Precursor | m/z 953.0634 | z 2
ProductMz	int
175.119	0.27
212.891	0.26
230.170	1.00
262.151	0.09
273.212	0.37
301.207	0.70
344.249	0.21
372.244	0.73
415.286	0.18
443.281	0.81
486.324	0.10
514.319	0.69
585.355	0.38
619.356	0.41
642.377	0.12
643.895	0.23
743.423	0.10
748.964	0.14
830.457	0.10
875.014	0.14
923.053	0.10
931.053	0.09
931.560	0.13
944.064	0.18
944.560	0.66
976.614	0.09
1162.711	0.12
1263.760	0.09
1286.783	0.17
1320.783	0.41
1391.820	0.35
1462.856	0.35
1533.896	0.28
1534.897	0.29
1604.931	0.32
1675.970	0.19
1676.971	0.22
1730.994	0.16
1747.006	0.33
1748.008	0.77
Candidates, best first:
1. (+229.16)-AAAAAGTSVK(+229.16)PIFSR (prob. 99%)
Modifications: a TMT 6/10/11-plex tag on the N-terminus and a TMT 6/10/11-plex tag on K10; Molecular formula: C80[13C]8H147N21[15N]2O23; Monoisotopic mass: 1904.1249 Da; Share of listed intensity explained: 81%; From protein: NADH dehydrogenase [ubiquinone] 1 alpha subcomplex subunit 6 (NDUFA6, A0A9L0T724); Location: 148-162; Taxon: Equus caballus; Measured neutral mass: 1904.112 Da; Order taken from the database: P11-I12
Ion assignments: y1 = 175.119, tag ion = 230.170, y2 = 262.151, a1 = 273.212, b1 = 301.207, a2 = 344.249, b2 = 372.244, a3 = 415.286, b3 = 443.281, a4 = 486.324, b4 = 514.319, b5 = 585.355, y5 = 619.356, b6 = 642.377, b10^2 = 643.895, b7 = 743.423, b12^2 = 748.964, b8 = 830.457, parent-H2O^2 = 944.064, parent-NH3^2 = 944.560, y6 = 976.614, y8 = 1162.711, y9 = 1263.760, b10 = 1286.783, y10 = 1320.783, y11 = 1391.820, y12 = 1462.856, y13 = 1533.896, y13 isotope = 1534.897, y14 = 1604.931

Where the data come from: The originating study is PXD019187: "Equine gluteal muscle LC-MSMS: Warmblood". Organism of origin: Equus caballus. The sample: strain: Warmblood; material: gluteus medius muscle; mixed groups: myofibrillar myopathy and control horses in one TMT10 set; extract: RIPA buffer protein extract, tryptic peptides. The peptides result from digestion with trypsin. MS/MS acquired on Q Exactive HF.